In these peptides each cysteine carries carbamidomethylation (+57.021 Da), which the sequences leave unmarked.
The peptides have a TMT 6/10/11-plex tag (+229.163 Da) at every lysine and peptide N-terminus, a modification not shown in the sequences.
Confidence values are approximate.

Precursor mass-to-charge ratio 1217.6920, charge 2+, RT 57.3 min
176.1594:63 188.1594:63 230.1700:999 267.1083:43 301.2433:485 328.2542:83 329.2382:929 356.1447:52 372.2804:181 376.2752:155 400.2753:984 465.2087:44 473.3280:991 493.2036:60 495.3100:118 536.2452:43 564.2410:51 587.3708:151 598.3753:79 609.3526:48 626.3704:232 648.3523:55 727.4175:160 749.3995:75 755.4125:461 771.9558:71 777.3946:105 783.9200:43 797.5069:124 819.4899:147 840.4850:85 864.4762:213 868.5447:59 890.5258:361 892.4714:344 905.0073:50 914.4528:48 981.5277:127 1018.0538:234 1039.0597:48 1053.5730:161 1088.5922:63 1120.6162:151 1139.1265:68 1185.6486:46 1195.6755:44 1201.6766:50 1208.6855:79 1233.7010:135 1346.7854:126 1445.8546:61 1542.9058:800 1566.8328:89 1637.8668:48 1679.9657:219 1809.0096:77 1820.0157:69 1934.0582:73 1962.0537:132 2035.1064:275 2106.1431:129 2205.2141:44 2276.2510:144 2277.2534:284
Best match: VAPEEHPVLLTEAPLNPK with a sodium ion in place of a proton (+21.982 Da); the site is not settled, probability 90%
Neutral mass: 2433.369 Da
Peak labels:
376.2752	y1+
473.3280	y2+
587.3708	y3+
797.5069	y5+
868.5447	y6+
1120.6162	y8+
1233.7010	y9+
1346.7854	y10+
1445.8546	y11+
1542.9058	y12+
771.9558	y12++
1679.9657	y13+
840.4850	y13++
1809.0096	y14+
905.0073	y14++
2035.1064	y16+
1018.0538	y16++
2106.1431	y17+
1053.5730	y17++
329.2382	b1+
400.2753	b2+
626.3704	b4+
755.4125	b5+
892.4714	b6+
1088.5922	b8+
1201.6766	b9+
1566.8328	b12+
783.9200	b12++
1637.8668	b13+
1962.0537	b16+
981.5277	b16++
301.2433	a1+
372.2804	a2+
598.3753	a4+
727.4175	a5+
864.4762	a6+
1934.0582	a16+
1208.6855	precursor-H2O++
267.1083	int EH
356.1447	int PEE
493.2036	int PEEH
230.1700	tag ion

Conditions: The sample under study is from Haliotis discus hannai. Conditions of this sample: run type: fraction series; material: cerebral ganglion; time of day: 00:00 (group D) and 12:00 (group L) mixed in TMT set. For digestion, trypsin was used. Recorded with HCD fragmentation (instrument: LTQ FT).